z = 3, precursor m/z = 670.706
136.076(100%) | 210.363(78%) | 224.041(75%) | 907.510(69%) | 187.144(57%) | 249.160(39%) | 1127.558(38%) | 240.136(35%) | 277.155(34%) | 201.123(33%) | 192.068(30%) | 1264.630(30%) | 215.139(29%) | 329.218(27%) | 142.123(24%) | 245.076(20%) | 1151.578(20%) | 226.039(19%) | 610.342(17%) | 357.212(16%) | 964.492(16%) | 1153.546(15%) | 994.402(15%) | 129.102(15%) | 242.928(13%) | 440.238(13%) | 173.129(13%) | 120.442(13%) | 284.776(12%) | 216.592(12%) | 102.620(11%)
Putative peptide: LSGVLYILDEPSIGLHQR 0.90
Mods: none
Elemental formula: C91H148N24O27
Calculated mass: 2009.0946 Da
Bonds covered: 6 of 17
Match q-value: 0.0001
Protein: UvrABC system protein A (uvrA, O34863)
Organism: Bacillus subtilis
Precursor neutral mass: 2009.096 Da
Order not fixed by the main ion series: L1-S2, G3-V4, L5-L8, D9-E10, P11-I13, G14-L15, H16-R18
Peak assignments: Y immonium = 136.076; a2 = 173.129; b2 = 201.123; b3-H2O = 240.136; a4 = 329.218; b4 = 357.212; y3 = 440.238; y5 = 610.342; y8 = 907.510; y10 = 1151.578

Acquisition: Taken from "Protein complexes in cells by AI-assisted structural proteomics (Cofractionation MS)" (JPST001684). Taxon: Bacillus subtilis subsp. subtilis str. 168. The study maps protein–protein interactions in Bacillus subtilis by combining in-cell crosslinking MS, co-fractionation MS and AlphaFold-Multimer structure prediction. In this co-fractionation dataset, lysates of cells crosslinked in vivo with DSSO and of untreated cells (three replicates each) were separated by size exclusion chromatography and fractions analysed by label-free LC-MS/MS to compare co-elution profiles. For digestion, trypsin was used. The instrument in this experiment was Q Exactive.